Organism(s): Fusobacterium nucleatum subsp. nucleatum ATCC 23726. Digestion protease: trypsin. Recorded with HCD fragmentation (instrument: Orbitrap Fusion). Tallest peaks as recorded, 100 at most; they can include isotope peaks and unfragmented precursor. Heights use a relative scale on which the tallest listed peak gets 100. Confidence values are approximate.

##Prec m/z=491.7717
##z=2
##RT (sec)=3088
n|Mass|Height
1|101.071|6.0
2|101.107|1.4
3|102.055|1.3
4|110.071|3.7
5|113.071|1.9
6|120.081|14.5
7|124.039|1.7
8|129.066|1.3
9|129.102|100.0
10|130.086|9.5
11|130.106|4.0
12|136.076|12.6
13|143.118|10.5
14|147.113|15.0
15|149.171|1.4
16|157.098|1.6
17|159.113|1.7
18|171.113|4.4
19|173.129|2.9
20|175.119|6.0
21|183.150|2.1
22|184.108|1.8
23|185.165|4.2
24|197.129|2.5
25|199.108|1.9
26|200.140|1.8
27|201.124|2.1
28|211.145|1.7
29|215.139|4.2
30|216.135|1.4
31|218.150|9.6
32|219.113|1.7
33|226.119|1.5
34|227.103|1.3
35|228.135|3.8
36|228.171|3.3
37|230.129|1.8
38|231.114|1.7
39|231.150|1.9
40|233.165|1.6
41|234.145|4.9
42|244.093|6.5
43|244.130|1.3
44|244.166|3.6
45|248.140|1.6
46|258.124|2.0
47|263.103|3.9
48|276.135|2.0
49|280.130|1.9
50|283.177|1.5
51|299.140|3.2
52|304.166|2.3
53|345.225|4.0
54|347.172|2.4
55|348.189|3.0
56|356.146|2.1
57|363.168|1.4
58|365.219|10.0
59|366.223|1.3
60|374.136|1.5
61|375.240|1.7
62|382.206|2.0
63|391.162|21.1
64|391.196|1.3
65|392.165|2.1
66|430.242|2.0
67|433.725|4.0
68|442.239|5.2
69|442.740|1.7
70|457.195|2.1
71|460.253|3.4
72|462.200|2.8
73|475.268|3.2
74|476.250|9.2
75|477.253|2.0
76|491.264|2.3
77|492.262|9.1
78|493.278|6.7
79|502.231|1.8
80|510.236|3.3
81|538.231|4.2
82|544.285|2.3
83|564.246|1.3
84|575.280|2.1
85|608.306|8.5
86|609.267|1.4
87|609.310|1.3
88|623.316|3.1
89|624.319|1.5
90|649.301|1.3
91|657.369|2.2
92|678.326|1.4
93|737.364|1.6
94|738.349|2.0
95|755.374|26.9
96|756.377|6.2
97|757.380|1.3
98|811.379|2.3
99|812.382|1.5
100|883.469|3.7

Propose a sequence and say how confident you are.
VKFDQFAK - very high

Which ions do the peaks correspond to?
101.071 is immonium Q, 101.107 is immonium K, 120.081 is immonium F, 129.102 is y1-18, 130.086 is y1-17, 130.106 is y1-18 13C, 147.113 is y1, 200.140 is y2-18, 201.124 is y2-17, 211.145 is b2-17, 218.150 is y2, 228.171 is b2, 347.172 is int QFA, 348.189 is y3-17, 365.219 is y3, 366.223 is y3 13C, 375.240 is b3, 391.162 is int FDQ, 391.196 is int KFD, 392.165 is int FDQ 13C, 433.725 is y7-17^2+, 442.239 is y7^2+, 442.740 is y7^2+ 13C, 462.200 is int DQFA, 475.268 is y4-18, 476.250 is y4-17, 477.253 is y4-17 13C, 538.231 is int FDQF, 608.306 is y5, 609.310 is y5 13C, 737.364 is y6-18, 738.349 is y6-17, 755.374 is y6, 756.377 is y6 13C, 757.380 is y6 13C2, 883.469 is y7

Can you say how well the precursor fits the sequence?
Against the calculated m/z of 491.7715, the error is +0.5 ppm.

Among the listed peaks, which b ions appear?
b2 and b3.